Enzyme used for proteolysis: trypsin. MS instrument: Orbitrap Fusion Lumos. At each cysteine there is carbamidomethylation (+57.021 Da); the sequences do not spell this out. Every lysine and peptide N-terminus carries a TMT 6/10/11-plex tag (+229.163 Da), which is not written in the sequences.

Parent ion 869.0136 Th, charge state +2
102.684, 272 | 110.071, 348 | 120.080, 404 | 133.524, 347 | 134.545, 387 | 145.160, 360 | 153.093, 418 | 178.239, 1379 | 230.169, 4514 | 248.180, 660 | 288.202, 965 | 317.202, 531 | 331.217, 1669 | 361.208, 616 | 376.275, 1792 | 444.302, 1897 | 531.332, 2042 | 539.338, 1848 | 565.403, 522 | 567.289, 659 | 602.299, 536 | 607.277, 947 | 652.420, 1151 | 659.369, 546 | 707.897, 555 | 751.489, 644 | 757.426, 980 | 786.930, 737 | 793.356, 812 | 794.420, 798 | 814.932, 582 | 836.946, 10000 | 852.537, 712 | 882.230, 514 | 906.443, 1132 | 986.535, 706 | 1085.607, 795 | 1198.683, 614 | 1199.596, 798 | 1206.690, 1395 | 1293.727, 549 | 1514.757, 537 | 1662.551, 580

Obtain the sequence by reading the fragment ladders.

From precursor m/z 869.0136 and charge 2+, the neutral mass comes to 1736.013 Da.

For the y series, read from the C-terminus and start from water plus a proton (19.018):
y1 376.275: +357.257 = K(+229.16)
y2 539.338: +163.063 = Y
y3 652.420: +113.082 = L/I
y4 751.489: +99.069 = V
y5 852.537: +101.048 = T
y 1206.690: +354.153 = a stretch of undetermined residues
y 1293.727: +87.037 = S
Remaining mass between the last y ion and MH+: 443.29 = a gap consistent with L/I + T, after taking off the terminal +229.16

b series, read from the N-terminus, beginning at a proton (1.007):
b1 331.217: +330.210 = T with the terminal +229.16
b2 444.302: +113.085 = L/I
b3 531.332: +87.030 = S
b5 757.426: +226.094 = a gap consistent with E + P
b7 986.535: +229.109 = a gap consistent with Q + T
b8 1085.607: +99.072 = V
b9 1198.683: +113.076 = L/I
From the last b ion to the whole peptide (MH+, less water): 520.33 = a gap consistent with K(+229.16) + Y

Given the precursor mass, the b ion at 757.426 and the y ion at 852.537 break bonds that are 128.06 apart: Q

The steps fix TLS[gap 226.094]QTVLYK, where a mass stands for residues that they leave open. Each L may be isoleucine.

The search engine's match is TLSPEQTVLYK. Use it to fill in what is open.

PE accounts for the 226.094 gap (calc. 226.095).
Total: 1736.013 Da calculated, 1736.013 Da from the precursor.

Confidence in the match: 99%
Matched peaks: y1 376.275, y2 539.338, y3 652.420, y4 751.489, y5 852.537, y8 1206.690, y9 1293.727, b1 331.217, b2 444.302, b3 531.332, b5 757.426, b7 986.535, b8 1085.607, b9 1198.683, cleaved tag 230.169